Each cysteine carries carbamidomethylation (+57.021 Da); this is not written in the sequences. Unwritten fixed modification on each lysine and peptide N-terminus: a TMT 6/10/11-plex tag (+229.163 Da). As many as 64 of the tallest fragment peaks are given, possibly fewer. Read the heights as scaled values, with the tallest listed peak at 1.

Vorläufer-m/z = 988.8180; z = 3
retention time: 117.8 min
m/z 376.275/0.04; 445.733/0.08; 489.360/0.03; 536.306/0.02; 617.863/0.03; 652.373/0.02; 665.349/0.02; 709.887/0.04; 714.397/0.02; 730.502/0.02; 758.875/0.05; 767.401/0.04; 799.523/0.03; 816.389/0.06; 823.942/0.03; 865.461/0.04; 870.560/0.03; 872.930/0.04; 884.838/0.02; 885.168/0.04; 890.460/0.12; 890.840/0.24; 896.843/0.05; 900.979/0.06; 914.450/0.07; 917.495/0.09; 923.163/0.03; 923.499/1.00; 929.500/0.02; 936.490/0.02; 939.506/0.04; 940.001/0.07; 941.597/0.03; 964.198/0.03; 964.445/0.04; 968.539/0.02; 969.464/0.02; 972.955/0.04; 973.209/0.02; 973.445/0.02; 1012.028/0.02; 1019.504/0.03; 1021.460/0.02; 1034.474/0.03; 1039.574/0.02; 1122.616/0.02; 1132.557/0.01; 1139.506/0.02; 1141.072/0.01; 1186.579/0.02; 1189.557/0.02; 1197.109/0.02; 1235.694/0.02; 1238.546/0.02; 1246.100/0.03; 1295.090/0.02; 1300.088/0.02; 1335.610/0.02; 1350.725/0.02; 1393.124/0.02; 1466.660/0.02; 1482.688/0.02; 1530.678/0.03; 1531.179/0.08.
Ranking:
- ENIQYKS(ph)DDIT(ph)AAS(ph)QIIK (confident)
Modified residues: phosphorylation on S7, phosphorylation on T11 and phosphorylation on S14; Molecular formula: C112[13C]12H208N26[15N]3O47P3; Matched intensity: 25%; Cleavages seen: 11 of 17; Species: Plasmodium falciparum; Precursor neutral mass: 2963.432 Da; Order not shown by the fragments: E1-Q4, Y5-K6, S7-D8, Q15-I16
Assignments:
m/z 376.275/0.04 (y1); 445.733/0.08 (?); 489.360/0.03 (y2); 536.306/0.02 (?); 617.863/0.03 (b6++); 652.373/0.02 (b7-H3PO4++); 665.349/0.02 (?); 709.887/0.04 (b8-H3PO4++); 714.397/0.02 (b4); 730.502/0.02 (y4); 758.875/0.05 (b8++); 767.401/0.04 (b9-H3PO4++); 799.523/0.03 (y5-H3PO4); 816.389/0.06 (b9++); 823.942/0.03 (b10-H3PO4++); 865.461/0.04 (?); 870.560/0.03 (y6-H3PO4); 872.930/0.04 (b10++); 884.838/0.02 (?); 885.168/0.04 (?); 890.460/0.12 (?); 890.840/0.24 (?); 896.843/0.05 (?); 900.979/0.06 (?); 914.450/0.07 (b11-H3PO4++); 917.495/0.09 (?); 923.163/0.03 (?); 923.499/1.00 (?); 929.500/0.02 (?); 936.490/0.02 (?); 939.506/0.04 (?); 940.001/0.07 (?); 941.597/0.03 (y7-H3PO4); 964.198/0.03 (?); 964.445/0.04 (?); 968.539/0.02 (y6); 969.464/0.02 (?); 972.955/0.04 (?); 973.209/0.02 (?); 973.445/0.02 (?); 1012.028/0.02 (?); 1019.504/0.03 (?); 1021.460/0.02 (?); 1034.474/0.03 (b13++); 1039.574/0.02 (y7); 1122.616/0.02 (y8-H3PO4); 1132.557/0.01 (?); 1139.506/0.02 (?); 1141.072/0.01 (y15-H3PO4++); 1186.579/0.02 (?); 1189.557/0.02 (b16-H3PO4++); 1197.109/0.02 (?); 1235.694/0.02 (y9-H3PO4); 1238.546/0.02 (b16++); 1246.100/0.03 (b17-H3PO4++); 1295.090/0.02 (b17++); 1300.088/0.02 (?); 1335.610/0.02 (?); 1350.725/0.02 (y10-H3PO4); 1393.124/0.02 (?); 1466.660/0.02 (?); 1482.688/0.02 (?); 1530.678/0.03 (?); 1531.179/0.08 (?).

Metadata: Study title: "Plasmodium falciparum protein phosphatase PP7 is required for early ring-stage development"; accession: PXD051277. The sample was obtained from Plasmodium falciparum 3D7. The sample: strain: 3D7 DiCre PP7-HA:loxP; material: schizonts (saponin-lysed parasite pellet); medium: RPMI 1640 with Albumax II in human erythrocytes; extract: SMOAC phosphopeptide enrichment, basic reversed-phase fractionation; tmt channels: vehicle (DMSO) vs rapamycin-induced PP7 disruption, 5 each; fraction: fraction 4. The digestion used trypsin. Fragmentation was carried out by CID, with Orbitrap Eclipse as the instrument.